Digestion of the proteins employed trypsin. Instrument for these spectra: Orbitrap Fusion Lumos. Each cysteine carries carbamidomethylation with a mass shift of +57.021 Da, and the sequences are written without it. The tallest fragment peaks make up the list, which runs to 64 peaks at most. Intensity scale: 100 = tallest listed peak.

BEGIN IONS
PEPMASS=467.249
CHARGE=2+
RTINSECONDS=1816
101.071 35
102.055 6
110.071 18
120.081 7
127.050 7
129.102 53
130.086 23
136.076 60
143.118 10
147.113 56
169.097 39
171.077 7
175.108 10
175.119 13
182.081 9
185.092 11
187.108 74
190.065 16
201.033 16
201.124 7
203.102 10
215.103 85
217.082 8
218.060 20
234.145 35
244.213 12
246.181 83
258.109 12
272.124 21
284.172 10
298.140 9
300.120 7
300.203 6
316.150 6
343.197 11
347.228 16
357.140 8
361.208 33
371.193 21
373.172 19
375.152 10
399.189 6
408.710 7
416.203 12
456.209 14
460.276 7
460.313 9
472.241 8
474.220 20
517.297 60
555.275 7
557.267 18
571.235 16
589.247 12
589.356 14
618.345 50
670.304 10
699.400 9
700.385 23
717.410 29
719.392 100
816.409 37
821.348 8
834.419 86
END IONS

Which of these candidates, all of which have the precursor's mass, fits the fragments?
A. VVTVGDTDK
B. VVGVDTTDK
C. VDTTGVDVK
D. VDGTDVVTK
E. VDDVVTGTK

Choose C, VDTTGVDVK. Compare the matched b and y ions: 2 for A, 2 for B, 11 for C, 7 for D and 4 for E.

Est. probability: 99%
Peaks accounted for: 147.113 [y1], 246.181 [y2], 361.208 [y3], 460.276 [y4], 517.297 [y5], 618.345 [y6], 719.392 [y7], 834.419 [y8], 215.103 [b2], 316.150 [b3], 474.220 [b5], 129.102 [y1-H2O], 130.086 [y1-NH3], 343.197 [y3-H2O], 816.409 [y8-H2O], 408.710 [y8-H2O 2+], 298.140 [b3-H2O], 399.189 [b4-H2O], 456.209 [b5-H2O], 555.275 [b6-H2O], 670.304 [b7-H2O], 187.108 [a2], 175.108 [int. TT-CO], 185.092 [int. TT-H2O], 203.102 [int. TT], 217.082 [int. DT], 272.124 [int. GVD], 371.193 [int. GVDV], 373.172 [int. TGVD], 375.152 [int. DTTG]
Another precursor seems to contribute: GCQELISK (2+), giving 218.060 [b2], 234.145 [y2], 347.228 [y3], 460.313 [y4], 589.356 [y5], 717.410 [y6]